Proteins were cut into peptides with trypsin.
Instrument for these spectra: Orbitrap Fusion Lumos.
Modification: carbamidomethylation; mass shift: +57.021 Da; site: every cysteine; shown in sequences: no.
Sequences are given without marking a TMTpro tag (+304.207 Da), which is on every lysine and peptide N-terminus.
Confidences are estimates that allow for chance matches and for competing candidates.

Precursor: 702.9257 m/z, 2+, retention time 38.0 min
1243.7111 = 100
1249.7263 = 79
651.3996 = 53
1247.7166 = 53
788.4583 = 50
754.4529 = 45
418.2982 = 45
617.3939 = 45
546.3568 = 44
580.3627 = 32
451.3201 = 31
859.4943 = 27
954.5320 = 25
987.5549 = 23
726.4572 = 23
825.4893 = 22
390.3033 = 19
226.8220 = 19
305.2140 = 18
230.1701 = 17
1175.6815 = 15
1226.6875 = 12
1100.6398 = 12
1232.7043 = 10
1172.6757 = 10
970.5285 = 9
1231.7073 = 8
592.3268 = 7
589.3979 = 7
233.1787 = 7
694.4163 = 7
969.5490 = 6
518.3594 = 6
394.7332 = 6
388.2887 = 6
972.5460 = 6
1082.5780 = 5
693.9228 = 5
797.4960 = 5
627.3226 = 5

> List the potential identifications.
- LQAHAEK | confident, 99%

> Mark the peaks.
tag ion 305.2140
a1 390.3033
y4++ 394.7332
b1 418.2982
y1 451.3201
a2 518.3594
b2 546.3568
y2 580.3627
a3 589.3979
b3 617.3939
y3 651.3996
p-H2O++ 693.9228
p-NH3++ 694.4163
a4 726.4572
b4 754.4529
y4 788.4583
a5 797.4960
b5 825.4893
y5 859.4943
b6 954.5320
y6-H2O 969.5490
y6-NH3 970.5285
y6 987.5549

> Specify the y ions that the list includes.
y1, y2, y3, y4, y5 and y6.

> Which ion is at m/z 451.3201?
At m/z 451.3201: y1, corresponding to the last residue (K), charge 1+.

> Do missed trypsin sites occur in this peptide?
No, none.

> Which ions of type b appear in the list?
b1, b2, b3, b4, b5 and b6.